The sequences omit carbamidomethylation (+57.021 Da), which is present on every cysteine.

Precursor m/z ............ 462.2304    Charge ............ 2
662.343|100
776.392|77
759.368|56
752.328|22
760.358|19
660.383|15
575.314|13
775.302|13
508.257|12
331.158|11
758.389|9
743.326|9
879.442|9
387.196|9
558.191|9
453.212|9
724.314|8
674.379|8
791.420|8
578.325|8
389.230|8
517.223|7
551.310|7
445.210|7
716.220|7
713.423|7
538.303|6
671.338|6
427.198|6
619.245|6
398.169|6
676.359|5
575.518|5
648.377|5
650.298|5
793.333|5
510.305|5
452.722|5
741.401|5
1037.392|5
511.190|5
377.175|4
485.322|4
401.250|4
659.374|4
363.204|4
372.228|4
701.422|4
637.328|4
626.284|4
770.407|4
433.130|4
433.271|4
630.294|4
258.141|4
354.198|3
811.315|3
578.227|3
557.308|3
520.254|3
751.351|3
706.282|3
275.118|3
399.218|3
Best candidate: FNSWLEK 0.85
Modified residues: none; Error: -9.3 ppm; Explained intensity: 43%; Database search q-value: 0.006; Source protein: Uncharacterized protein (PDIGIT_LOCUS11605, A0A9W4UPM2); Position in protein: 21-27; Organism: Periconia digitata; Precursor neutral mass: 922.446 Da; Stretches of unproven order: W4-K7
Interpreted peaks:
662.343|100 y5
776.392|77 y6
759.368|56 y6-NH3
752.328|22 none
760.358|19 none
660.383|15 none
575.314|13 y4
775.302|13 none
508.257|12 none
331.158|11 none
758.389|9 y6-H2O
743.326|9 none
879.442|9 none
387.196|9 none
558.191|9 none
453.212|9 none
724.314|8 none
674.379|8 none
791.420|8 none
578.325|8 none
389.230|8 none
517.223|7 b4-H2O
551.310|7 none
445.210|7 none
716.220|7 none
713.423|7 none
538.303|6 none
671.338|6 none
427.198|6 none
619.245|6 none
398.169|6 none
676.359|5 none
575.518|5 none
648.377|5 none
650.298|5 none
793.333|5 none
510.305|5 none
452.722|5 none
741.401|5 none
1037.392|5 none
511.190|5 none
377.175|4 none
485.322|4 none
401.250|4 none
659.374|4 none
363.204|4 none
372.228|4 none
701.422|4 none
637.328|4 none
626.284|4 none
770.407|4 none
433.130|4 none
433.271|4 none
630.294|4 b5-H2O
258.141|4 y2-H2O
354.198|3 none
811.315|3 none
578.227|3 none
557.308|3 y4-H2O
520.254|3 none
751.351|3 none
706.282|3 none
275.118|3 none
399.218|3 none

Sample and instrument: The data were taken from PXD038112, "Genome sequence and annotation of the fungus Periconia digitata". Taxon: Periconia digitata. Experimental condition: strain: Y3 (CNCM I-4278); material: mycelium. Peptides were produced with trypsin as the protease. Instrument = timsTOF Pro.